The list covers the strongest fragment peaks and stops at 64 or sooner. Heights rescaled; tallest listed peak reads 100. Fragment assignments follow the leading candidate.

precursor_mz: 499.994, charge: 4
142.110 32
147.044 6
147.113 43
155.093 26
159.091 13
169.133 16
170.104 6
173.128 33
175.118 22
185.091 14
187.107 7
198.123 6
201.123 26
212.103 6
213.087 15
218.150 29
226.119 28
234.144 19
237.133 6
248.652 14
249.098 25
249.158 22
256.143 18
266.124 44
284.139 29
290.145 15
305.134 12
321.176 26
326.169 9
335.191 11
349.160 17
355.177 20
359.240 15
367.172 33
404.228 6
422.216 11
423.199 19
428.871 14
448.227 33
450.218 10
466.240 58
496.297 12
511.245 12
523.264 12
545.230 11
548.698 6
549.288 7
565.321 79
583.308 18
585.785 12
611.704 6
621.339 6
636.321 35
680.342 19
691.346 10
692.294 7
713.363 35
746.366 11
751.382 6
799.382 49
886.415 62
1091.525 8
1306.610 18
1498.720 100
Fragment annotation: nothing assigned
Plausible peptides: not identified
Measured neutral mass: 1995.947 Da

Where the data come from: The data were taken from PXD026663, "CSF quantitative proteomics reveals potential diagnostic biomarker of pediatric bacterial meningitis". The sample comes from Homo sapiens. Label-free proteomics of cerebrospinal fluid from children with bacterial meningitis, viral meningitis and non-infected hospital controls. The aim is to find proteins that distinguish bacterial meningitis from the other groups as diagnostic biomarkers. Sample conditions: material: cerebrospinal fluid. The digesting enzyme was trypsin. The instrument was Q Exactive. Peaks come from MaxQuant's processed lists, in which most multiply charged fragments are given as 1+.